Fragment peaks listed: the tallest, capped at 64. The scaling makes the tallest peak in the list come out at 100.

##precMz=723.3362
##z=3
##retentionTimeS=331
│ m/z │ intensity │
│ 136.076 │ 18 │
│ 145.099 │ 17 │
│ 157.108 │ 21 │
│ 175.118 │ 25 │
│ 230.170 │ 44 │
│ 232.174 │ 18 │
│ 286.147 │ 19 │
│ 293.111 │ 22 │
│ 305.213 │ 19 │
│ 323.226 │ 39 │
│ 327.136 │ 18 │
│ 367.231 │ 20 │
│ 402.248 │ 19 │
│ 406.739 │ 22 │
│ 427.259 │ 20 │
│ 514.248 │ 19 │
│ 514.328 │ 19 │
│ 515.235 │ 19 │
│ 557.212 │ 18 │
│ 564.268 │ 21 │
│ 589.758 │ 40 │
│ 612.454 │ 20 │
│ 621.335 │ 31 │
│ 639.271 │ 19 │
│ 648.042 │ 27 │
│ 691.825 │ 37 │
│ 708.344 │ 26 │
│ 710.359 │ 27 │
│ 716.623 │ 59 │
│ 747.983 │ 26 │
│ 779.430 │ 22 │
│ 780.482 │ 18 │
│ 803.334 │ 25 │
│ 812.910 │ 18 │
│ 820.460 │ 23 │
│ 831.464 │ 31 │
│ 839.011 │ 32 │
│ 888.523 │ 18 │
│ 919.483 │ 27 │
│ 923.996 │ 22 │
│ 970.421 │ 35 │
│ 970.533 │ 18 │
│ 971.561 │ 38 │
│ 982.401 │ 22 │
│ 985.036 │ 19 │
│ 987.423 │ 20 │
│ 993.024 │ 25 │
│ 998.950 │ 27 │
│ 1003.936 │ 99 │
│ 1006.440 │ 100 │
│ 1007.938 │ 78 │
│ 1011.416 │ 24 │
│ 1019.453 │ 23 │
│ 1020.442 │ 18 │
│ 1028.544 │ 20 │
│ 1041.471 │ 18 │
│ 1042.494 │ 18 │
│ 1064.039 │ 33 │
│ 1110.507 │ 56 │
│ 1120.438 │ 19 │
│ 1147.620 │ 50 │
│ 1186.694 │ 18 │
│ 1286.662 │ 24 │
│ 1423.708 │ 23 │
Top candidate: no peptide assigned
Precursor neutral mass: 2166.987 Da

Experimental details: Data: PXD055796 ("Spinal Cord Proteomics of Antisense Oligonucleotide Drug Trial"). The material is from Homo sapiens. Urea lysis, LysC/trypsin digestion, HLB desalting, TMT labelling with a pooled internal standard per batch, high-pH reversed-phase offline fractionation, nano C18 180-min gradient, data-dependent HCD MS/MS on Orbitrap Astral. Experimental condition: run type: fraction series; material: spinal cord tissue; extract: high-pH reversed-phase peptide fraction; fraction: 43. Digestion protease: trypsin. The peptide ions were fragmented by HCD; the mass spectrometer was Orbitrap Astral.